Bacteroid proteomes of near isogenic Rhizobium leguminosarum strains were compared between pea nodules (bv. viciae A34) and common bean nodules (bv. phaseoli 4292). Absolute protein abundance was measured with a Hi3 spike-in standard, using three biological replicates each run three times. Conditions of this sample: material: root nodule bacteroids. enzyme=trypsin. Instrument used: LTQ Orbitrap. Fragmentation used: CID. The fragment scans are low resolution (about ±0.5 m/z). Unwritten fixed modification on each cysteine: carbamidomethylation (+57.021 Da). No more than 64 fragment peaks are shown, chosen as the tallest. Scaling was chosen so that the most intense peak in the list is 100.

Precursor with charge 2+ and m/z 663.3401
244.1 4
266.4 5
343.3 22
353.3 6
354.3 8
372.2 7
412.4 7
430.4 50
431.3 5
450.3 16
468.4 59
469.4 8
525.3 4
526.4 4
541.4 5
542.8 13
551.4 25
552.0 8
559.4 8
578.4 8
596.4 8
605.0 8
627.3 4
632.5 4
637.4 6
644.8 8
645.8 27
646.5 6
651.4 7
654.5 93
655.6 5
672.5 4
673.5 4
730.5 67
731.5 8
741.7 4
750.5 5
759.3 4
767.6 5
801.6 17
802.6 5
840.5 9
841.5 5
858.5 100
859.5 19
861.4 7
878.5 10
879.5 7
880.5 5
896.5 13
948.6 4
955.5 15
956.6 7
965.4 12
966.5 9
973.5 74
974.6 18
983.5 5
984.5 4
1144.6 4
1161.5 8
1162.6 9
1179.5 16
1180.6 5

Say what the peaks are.
y3 = 343.3 | y4 = 430.4 | y5 = 559.4 | y7 = 730.5 | y8 = 801.6 | y9 = 858.5 | y10 = 973.5 | y11++ = 551.4 | b3 = 353.3 | b4 = 468.4 | b5 = 525.3 | b6 = 596.4 | b9 = 896.5 | b10 = 983.5 | b12 = 1179.5 | y4-H2O = 412.4 | y5-H2O = 541.4 | y9-H2O = 840.5 | b4-H2O = 450.3 | b6-H2O = 578.4 | b8-NH3 = 750.5 | b9-H2O = 878.5 | b12-NH3 = 1162.6 | y10-H2O or a10 = 955.5 | prec-H2O++ = 654.5 | y4 isotope = 431.3 | b4 isotope = 469.4 | y7 isotope = 731.5 | y8 isotope = 802.6 | y9 isotope = 859.5 | y10 isotope = 974.6 | b10 isotope = 984.5 | b12 isotope = 1180.6

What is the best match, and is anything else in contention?
[Gln->pyro-Glu]-QIKDGAGNESPVK
Assignment confidence: 99%
Competing matches: none

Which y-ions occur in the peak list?
y3, y4, y5, y7, y8, y9, y10 and y11.

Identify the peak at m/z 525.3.
Ion: b5. m/z: 525.3. Corresponds to the first 5 residues (QIKDG), charge 1+.

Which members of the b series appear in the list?
b3, b4, b5, b6, b9, b10 and b12.

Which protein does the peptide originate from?
Bifunctional 2',3'-cyclic-nucleotide 2'-phosphodiesterase/3'-nucleotidase (E0H31_09320, A0A8G2MR38, Rhizobium leguminosarum), residues 186 to 198 (shared; other genes: 1).